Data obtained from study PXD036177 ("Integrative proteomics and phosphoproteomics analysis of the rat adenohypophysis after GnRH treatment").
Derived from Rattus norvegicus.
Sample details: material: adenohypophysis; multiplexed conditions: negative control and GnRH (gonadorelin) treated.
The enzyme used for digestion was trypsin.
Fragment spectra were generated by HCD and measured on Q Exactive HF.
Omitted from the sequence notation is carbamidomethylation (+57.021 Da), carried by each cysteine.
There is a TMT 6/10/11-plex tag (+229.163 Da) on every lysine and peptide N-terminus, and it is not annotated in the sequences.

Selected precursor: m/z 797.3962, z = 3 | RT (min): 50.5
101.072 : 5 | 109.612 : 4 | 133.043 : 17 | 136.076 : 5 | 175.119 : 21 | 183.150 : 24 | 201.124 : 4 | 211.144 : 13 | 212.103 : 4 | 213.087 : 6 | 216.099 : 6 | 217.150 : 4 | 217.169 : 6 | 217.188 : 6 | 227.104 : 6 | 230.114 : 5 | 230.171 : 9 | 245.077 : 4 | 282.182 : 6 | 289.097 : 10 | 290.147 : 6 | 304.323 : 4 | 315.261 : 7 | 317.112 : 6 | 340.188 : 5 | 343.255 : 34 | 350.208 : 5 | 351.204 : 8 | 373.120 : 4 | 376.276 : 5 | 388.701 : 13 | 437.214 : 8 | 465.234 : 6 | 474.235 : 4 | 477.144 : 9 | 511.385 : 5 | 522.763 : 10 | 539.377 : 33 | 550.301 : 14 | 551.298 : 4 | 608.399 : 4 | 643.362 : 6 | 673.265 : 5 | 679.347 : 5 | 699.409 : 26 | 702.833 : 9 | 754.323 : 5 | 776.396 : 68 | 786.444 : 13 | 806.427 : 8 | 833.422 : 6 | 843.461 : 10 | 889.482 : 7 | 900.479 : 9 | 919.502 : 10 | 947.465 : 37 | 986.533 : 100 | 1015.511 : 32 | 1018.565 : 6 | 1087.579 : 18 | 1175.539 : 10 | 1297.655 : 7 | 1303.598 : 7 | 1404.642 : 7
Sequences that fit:
1) LPVCSGGDCQTPLPELFDR: confident, 99%
Modifications: only the fixed ones
Mass error: +2.5 ppm
Intensity explained: 73%
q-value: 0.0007
Protein: Prolactin (Prl, P01237)
Species: Rattus norvegicus
Precursor neutral mass: 2389.167 Da
Peptide ends: one end was not made by the enzyme
What each peak is: {"101.072": "imm. Q", "133.043": "imm. C(cam)", "175.119": "y1", "183.150": "int. PL-CO", "211.144": "int. PL", "212.103": "int. QT-H2O", "227.104": "int. PE", "230.114": "int. QT", "230.171": "tag ion", "289.097": "int. CQ", "290.147": "y2", "315.261": "a1", "317.112": "int. SGGD", "340.188": "int. LPE", "343.255": "b1", "388.701": "y6²⁺", "437.214": "y3", "511.385": "a3", "539.377": "b3", "550.301": "y4", "679.347": "y5", "699.409": "b4", "776.396": "y6", "786.444": "b5", "843.461": "b6", "889.482": "y7", "900.479": "b7", "986.533": "y8", "1015.511": "b8", "1087.579": "y9", "1175.539": "b9", "1303.598": "b10", "1404.642": "b11"}